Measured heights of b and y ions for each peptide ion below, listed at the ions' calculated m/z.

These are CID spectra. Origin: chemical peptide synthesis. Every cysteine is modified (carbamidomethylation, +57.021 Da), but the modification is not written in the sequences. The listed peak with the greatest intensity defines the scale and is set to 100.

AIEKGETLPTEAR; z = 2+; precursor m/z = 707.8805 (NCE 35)
1) 246.156=8 y2
2) 314.171=3 b3
3) 365.193=1 b7^2+
4) 375.199=1 y3
5) 442.266=3 b4
6) 476.246=2 y4
7) 487.251=1 y9^2+
8) 499.287=3 b5
9) 551.299=33 y10^2+
10) 573.299=57 y5
11) 585.306=1 b11^2+
12) 615.820=30 y11^2+
13) 620.825=1 b12^2+
14) 628.330=11 b6
15) 672.362=3 y12^2+
16) 686.383=20 y6
17) 729.378=5 b7
18) 787.431=29 y7
19) 842.462=20 b8
20) 916.473=14 y8
21) 939.515=1 b9
22) 973.495=100 y9
23) 1040.562=1 b10
24) 1101.590=8 y10
25) 1169.605=10 b11
26) 1230.632=5 y11
27) 1240.642=2 b12

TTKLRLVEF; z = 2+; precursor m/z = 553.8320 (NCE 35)
1) 166.086=7 y1
2) 203.103=11 b2
3) 295.129=9 y2
4) 300.695=1 b5^2+
5) 331.198=3 b3
6) 332.195=1 y5^2+
7) 357.237=3 b6^2+
8) 394.197=3 y3
9) 406.771=12 b7^2+
10) 444.282=20 b4
11) 452.784=100 y7^2+
12) 471.293=85 b8^2+
13) 503.308=20 y8^2+
14) 507.281=2 y4
15) 600.383=9 b5
16) 663.382=27 y5
17) 713.467=12 b6
18) 776.466=50 y6
19) 812.535=79 b7
20) 904.561=30 y7
21) 941.578=18 b8
22) 1005.609=1 y8

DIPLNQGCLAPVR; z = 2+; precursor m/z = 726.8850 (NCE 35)
1) 229.118=1 b2
2) 274.187=1 y2
3) 326.171=1 b3
4) 358.200=1 y6^2+
5) 371.240=9 y3
6) 386.710=1 y7^2+
7) 439.255=1 b4
8) 442.277=3 y4
9) 507.761=1 y9^2+
10) 553.298=1 b5
11) 555.361=1 y5
12) 564.303=1 y10^2+
13) 612.830=100 y11^2+
14) 669.372=1 y12^2+
15) 681.357=1 b6
16) 715.392=1 y6
17) 738.378=1 b7
18) 772.413=3 y7
19) 898.409=1 b8
20) 900.472=2 y8
21) 1011.493=2 b9
22) 1014.515=3 y9
23) 1082.530=6 b10
24) 1127.599=1 y10
25) 1179.583=1 b11
26) 1224.652=2 y11
27) 1278.651=1 b12
28) 1337.736=1 y12